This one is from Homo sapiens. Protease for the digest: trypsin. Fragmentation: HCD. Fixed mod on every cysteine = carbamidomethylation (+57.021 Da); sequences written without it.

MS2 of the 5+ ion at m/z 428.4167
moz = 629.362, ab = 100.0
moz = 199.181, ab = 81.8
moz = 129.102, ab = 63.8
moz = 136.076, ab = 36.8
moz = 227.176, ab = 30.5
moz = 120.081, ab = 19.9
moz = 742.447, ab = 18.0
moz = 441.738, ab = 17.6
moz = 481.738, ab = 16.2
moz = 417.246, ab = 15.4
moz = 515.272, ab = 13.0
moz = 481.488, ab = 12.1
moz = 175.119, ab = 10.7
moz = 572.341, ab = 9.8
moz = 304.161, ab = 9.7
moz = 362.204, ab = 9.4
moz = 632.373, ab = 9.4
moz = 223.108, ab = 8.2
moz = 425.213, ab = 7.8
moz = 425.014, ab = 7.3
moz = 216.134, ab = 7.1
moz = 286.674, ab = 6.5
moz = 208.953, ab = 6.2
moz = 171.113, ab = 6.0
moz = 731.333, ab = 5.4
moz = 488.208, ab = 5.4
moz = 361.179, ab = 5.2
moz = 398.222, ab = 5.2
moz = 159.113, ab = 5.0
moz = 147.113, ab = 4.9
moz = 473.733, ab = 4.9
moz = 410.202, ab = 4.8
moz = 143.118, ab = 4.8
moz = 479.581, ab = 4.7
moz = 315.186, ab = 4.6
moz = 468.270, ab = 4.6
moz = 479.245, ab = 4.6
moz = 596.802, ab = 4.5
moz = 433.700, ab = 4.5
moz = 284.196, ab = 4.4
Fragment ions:
- 175.119: y1
- 304.161: y2
- 417.246: y3
- 632.373: y5
- 398.222: y6^2
- 441.738: y7^2
- 515.272: y8^2
- 596.802: y9^2
- 479.245: y11^3
- 216.134: b2
- 473.733: b8^2
- 425.014: prec-17^5
- 488.208: internal-TDRD
- 120.081: imm. F
- 136.076: imm. Y
- 425.213: prec-17^5+i
- 479.581: y11^3+i
Matches:
1. SKTDRDDKYFSYSKLER 99%
Modifications: none
Molecular formula: C93H144N26O32
Mass error: +1.5 ppm
Explained intensity: 31%
Observed mass: 2137.047 Da
Residues whose order the peaks leave open: S1-K2, T3-D6, D7-K8, S13-K14